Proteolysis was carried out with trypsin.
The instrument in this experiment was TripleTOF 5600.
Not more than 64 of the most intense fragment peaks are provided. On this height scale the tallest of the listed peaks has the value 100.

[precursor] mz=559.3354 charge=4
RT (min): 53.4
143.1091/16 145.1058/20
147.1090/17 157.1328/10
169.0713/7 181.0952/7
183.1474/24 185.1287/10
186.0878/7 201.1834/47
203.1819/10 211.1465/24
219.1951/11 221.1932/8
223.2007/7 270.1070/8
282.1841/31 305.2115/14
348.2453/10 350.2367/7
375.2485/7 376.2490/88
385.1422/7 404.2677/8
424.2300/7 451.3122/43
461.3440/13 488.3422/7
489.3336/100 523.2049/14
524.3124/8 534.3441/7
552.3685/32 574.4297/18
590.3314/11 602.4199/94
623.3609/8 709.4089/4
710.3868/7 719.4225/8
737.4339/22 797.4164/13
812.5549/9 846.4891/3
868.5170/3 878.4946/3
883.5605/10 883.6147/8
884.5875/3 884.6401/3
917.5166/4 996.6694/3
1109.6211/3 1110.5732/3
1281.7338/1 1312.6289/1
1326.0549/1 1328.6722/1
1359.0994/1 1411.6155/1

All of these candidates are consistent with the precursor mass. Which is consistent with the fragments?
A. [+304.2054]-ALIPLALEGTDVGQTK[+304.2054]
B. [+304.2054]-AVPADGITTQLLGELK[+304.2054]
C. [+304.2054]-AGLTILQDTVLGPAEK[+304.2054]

Selected: A, [+304.2054]-ALIPLALEGTDVGQTK[+304.2054].

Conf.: secure
Labelled peaks: 157.1328: internal LA-CO | 185.1287: internal LA | 186.0878: internal GQ | 305.2115: tag ion | 376.2490: b1 | 451.3122: y1 | 461.3440: a2 | 489.3336: b2 | 552.3685: y2 | 574.4297: a3 | 602.4199: b3 | 719.4225: y4-H2O | 737.4339: y4 | 812.5549: b5 | 996.6694: b7 | 1109.6211: y8